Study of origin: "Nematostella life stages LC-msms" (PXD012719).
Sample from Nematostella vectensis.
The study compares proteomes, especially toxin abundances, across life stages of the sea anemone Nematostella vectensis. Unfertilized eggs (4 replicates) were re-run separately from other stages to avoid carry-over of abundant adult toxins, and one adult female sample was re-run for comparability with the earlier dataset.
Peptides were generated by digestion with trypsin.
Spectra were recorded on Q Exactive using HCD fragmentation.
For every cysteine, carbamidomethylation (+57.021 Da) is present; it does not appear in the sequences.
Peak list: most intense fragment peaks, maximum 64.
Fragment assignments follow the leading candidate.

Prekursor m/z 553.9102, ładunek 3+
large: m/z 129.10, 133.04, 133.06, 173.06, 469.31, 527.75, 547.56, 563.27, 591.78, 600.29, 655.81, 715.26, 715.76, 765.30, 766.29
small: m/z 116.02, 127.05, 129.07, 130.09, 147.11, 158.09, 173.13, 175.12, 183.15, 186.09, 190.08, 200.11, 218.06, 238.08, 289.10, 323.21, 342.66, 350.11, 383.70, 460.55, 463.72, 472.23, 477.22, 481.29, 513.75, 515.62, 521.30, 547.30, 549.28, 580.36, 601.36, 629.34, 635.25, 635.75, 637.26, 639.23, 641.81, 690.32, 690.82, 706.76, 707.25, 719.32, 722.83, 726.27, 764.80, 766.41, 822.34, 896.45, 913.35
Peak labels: 133.06 y1, 655.81 b11++, 527.75 b8++, 591.78 b10++, 563.27 b9++, 133.04 C(cam) immonium, 173.06 y2-NH3, 629.34 b5, 190.08 y2, 463.72 b7++, 766.41 b6, 350.11 y3, 383.70 b6++
Peptide matches: {"MREIVHCQAGQCGN": 0.99}
Elemental formula: C64H106N24O22S3
Precursor mass error: +0.7 ppm
Explained intensity: 29%
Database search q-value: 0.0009
Termini: one end was not made by the enzyme
Order not shown by the fragments: M1-V5